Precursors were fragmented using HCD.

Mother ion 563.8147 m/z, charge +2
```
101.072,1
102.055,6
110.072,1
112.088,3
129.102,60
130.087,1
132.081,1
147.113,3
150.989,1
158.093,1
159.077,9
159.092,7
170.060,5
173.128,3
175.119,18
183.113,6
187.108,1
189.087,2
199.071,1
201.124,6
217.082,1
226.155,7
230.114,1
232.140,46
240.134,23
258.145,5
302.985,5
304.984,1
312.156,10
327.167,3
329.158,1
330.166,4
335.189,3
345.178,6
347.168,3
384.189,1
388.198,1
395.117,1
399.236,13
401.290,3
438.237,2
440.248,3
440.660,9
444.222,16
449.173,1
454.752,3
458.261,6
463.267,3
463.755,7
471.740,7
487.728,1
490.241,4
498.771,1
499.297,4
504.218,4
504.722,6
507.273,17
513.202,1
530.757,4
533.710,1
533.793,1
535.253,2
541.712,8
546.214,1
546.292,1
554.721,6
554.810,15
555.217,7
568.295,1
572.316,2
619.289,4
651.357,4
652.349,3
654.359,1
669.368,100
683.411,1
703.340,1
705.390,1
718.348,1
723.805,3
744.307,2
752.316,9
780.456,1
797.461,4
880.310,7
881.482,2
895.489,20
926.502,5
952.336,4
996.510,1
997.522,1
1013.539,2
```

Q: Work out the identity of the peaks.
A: 102.055 is imm E | 112.088 is imm R-NH3 | 158.093 is y1-NH3 | 173.128 is a2 | 175.119 is y1 | 183.113 is b2-H2O | 189.087 is SE-CO internal | 199.071 is SE-H2O internal | 201.124 is b2 | 217.082 is SE internal | 226.155 is KP internal | 232.140 is y2 | 240.134 is EK-H2O internal | 258.145 is EK internal | 312.156 is b3-H2O | 327.167 is SEK-H2O internal | 329.158 is y3-H2O | 330.166 is b3 | 335.189 is y6++ | 345.178 is SEK internal | 347.168 is y3 | 399.236 is y7++ | 438.237 is PKPN[+0.9840] internal | 440.248 is b4-H2O | 444.222 is y4 | 454.752 is y8-H2O++ | 458.261 is b4 | 463.755 is y8++ | 507.273 is y9++ | 554.810 is p-H2O++ | 572.316 is y5 | 652.349 is y6-NH3 | 669.368 is y6 | 683.411 is b6 | 780.456 is b7 | 797.461 is y7 | 895.489 is b8 | 926.502 is y8 | 996.510 is y9-NH3 | 1013.539 is y9

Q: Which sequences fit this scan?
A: LSEKPKPN[+0.9840]GR
Estimated confidence: firm
Other possibilities: none close

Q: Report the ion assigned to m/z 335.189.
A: mz=335.189; ion=y6++; description=the last 6 residues (PKPNGR), charge 2+

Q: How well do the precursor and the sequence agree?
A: Expected m/z 563.8144; deviation +0.6 ppm.

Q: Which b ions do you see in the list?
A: b2, b3, b4, b6, b7 and b8.